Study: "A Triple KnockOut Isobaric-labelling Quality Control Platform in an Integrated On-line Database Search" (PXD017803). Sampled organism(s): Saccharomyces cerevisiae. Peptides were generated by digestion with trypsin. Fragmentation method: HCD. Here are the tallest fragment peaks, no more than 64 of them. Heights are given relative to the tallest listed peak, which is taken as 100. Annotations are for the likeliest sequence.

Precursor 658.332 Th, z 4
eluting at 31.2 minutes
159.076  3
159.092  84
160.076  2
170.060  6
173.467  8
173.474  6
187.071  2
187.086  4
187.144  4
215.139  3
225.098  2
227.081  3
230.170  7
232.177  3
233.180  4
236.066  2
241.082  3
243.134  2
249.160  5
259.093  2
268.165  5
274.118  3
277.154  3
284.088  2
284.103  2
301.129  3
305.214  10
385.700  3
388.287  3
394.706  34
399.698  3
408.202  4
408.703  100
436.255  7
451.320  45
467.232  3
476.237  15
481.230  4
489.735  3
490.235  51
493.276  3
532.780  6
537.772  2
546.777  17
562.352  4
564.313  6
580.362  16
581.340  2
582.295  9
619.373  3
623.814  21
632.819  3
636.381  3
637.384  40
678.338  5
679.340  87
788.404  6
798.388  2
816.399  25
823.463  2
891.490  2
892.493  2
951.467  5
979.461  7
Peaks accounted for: 408.70 (b5^2+) | 679.34 (b4) | 159.09 (W immonium) | 490.24 (b6^2+) | 451.32 (y1) | 637.38 (y3) | 816.40 (b5) | 623.81 (b9-H2O^2+) | 546.78 (b7^2+) | 580.36 (y2) | 305.21 (tag ion) | 582.30 (b8^2+) | 979.46 (b6) | 436.26 (b1) | 564.31 (b3) | 788.40 (a5) | 951.47 (a6) | 249.16 (internal YI-CO) | 187.14 (internal TL-CO) | 562.35 (y2-H2O) | 481.23 (b6-H2O^2+) | 493.28 (b2) | 215.14 (internal TL) | 399.70 (b5-H2O^2+) | 632.82 (b9^2+) | 277.15 (internal YI) | 241.08 (internal EE-H2O) | 619.37 (y3-H2O) | 159.08 (internal AD-CO) | 301.13 (internal HY) | 823.46 (y4) | 243.13 (internal LE) | 187.07 (internal AD) | 537.77 (b7-H2O^2+) | 798.39 (b5-H2O) | 259.09 (internal EE)
Suggested sequence: (+304.21)-MGADHYIATLEEGDWGEK(+304.21) - 99%
Elemental formula: C102[13C]14H176N28[15N]2O37S
Theoretical neutral mass: 2629.2944 Da
Share of listed intensity explained: 81%
Bond coverage: 13 of 17
Neutral mass: 2629.299 Da
Order not fixed by the main ion series: L10-D14